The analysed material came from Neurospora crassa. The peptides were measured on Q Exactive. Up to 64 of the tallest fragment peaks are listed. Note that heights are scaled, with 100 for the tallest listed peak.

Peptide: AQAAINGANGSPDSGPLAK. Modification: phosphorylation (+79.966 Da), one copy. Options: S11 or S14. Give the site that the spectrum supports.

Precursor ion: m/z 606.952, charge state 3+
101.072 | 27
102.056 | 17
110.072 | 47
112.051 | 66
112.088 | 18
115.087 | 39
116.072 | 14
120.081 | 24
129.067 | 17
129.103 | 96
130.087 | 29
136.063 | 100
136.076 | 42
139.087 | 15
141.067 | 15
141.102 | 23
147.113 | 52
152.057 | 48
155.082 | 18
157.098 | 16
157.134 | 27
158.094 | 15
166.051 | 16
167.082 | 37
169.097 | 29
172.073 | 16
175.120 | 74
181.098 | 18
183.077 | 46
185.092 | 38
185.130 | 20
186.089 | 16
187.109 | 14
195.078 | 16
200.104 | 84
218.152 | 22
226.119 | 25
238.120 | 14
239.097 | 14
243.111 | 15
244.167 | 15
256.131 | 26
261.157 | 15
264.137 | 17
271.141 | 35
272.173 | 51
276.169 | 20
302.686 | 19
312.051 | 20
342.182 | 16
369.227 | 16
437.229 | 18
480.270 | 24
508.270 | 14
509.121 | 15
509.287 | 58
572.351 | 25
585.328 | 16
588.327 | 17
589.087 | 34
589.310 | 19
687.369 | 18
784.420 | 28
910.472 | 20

Site assignment: S11 (AQAAINGANGS(+79.97)PDSGPLAK). Evidence: y7 at 687.369 and y8 at 784.420. Fits S11. Does not fit S14.

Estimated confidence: confident
Fragment assignments: y1-H2O = 129.103; b2 = 200.104; y1 = 147.113; b2-NH3 = 183.077; b3 = 271.141; y1-NH3 = 130.087; y8 = 784.420; immonium Q = 101.072; y2 = 218.152; y10-H3PO4 = 910.472; y7 = 687.369; b4 = 342.182; int. NGA = 243.111